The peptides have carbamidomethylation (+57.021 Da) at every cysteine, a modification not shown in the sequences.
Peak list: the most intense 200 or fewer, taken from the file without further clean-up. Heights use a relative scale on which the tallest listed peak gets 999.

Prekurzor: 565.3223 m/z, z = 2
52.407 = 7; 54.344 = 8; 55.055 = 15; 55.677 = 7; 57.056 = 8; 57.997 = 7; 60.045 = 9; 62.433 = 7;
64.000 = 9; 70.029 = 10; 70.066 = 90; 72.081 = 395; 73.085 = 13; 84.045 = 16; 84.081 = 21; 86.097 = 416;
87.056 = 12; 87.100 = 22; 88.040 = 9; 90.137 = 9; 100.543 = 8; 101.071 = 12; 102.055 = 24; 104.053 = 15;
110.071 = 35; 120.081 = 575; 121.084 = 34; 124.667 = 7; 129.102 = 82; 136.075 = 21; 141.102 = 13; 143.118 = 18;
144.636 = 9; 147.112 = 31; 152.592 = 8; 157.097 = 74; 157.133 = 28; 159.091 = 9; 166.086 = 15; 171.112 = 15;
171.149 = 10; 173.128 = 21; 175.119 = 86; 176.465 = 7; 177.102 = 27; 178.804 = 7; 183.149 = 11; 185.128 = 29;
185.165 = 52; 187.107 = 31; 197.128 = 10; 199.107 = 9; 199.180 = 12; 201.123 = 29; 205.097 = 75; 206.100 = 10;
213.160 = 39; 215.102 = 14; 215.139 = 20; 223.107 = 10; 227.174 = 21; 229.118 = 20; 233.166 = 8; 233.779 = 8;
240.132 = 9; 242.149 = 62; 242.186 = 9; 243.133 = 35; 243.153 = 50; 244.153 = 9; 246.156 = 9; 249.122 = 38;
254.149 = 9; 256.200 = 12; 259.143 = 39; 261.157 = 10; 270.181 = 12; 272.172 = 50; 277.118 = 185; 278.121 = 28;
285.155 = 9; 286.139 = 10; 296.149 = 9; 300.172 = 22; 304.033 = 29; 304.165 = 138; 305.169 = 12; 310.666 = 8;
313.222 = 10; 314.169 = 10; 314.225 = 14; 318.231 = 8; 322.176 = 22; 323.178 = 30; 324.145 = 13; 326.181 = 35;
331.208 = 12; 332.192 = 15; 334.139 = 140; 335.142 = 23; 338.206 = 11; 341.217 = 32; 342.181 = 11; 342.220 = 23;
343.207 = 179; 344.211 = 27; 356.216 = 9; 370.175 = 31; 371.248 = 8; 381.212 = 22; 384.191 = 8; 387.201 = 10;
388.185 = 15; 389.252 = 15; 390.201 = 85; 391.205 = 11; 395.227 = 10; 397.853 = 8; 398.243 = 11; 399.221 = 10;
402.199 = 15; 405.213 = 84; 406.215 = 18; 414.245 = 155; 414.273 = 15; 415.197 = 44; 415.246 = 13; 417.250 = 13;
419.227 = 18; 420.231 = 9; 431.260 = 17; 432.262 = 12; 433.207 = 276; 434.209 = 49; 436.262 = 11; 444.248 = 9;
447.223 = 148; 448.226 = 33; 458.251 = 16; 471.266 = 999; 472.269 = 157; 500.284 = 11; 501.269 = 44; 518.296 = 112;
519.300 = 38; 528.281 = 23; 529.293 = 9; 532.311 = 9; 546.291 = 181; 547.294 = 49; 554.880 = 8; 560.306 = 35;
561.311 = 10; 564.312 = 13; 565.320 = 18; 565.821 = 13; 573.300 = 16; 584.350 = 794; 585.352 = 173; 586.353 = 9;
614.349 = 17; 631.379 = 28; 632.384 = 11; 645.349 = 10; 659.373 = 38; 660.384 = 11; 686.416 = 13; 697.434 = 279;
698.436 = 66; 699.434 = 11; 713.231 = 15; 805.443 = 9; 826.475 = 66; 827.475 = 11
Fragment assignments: {"175.119": "y1", "246.156": "y2", "343.207": "y3", "414.245": "y4", "471.266": "y5", "584.350": "y6", "697.434": "y7", "826.475": "y8", "157.097": "b2", "304.165": "b3", "433.207": "b4", "546.291": "b5", "659.373": "b6", "326.181": "y3-17", "415.197": "b4-18", "528.281": "b5-18", "129.102": "a2", "405.213": "a4", "518.296": "a5", "631.379": "a6", "565.320": "precursor^2+", "143.118": "int. IG-28", "171.112": "int. IG", "177.102": "int. GF-28", "199.180": "int. II-28", "205.097": "int. GF", "215.139": "int. EI-28", "227.174": "int. II", "240.132": "int. APA", "242.149": "int. IGA", "243.133": "int. EI", "249.122": "int. FE-28", "277.118": "int. FE", "334.139": "int. GFE", "338.206": "int. EII-18", "356.216": "int. EII", "390.201": "int. FEI", "447.223": "int. GFEI", "70.066": "immonium P", "72.081": "immonium V", "84.045": "immonium E-18", "86.097": "immonium L/I", "102.055": "immonium E", "120.081": "immonium F", "73.085": "immonium V 13C", "87.100": "immonium L/I 13C", "121.084": "immonium F 13C", "206.100": "int. GF 13C", "278.121": "int. FE 13C", "305.169": "b3 13C", "335.142": "int. GFE 13C", "344.211": "y3 13C", "391.205": "int. FEI 13C", "406.215": "a4 13C", "415.246": "y4 13C", "434.209": "b4 13C", "448.226": "int. GFEI 13C", "472.269": "y5 13C", "519.300": "a5 13C", "547.294": "b5 13C", "565.821": "precursor^2+ 13C", "585.352": "y6 13C", "586.353": "y6 13C2", "632.384": "a6 13C", "698.436": "y7 13C", "699.434": "y7 13C2", "827.475": "y8 13C"}
Sequence: VGFEIIGAPAR (very strong, 99%)
Chemical formula: C52H84N14O14
Calculated monoisotopic mass: 1128.6291 Da
Precursor mass error: +0.8 ppm
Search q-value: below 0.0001
Protein match: Aminomethyltransferase (CNAG_02818, J9VQB8)
Stretches of unproven order: V1-G2

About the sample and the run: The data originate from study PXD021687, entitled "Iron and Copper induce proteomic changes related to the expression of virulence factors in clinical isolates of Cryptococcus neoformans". Material from Cryptococcus neoformans VNI was analysed. Experimental condition: strain: clinical isolate 2807 (VNI); material: cytoplasmic protein extract of yeast cells; medium: minimal medium. Peptides were generated by digestion with trypsin. The mass spectrometer was Q Exactive HF.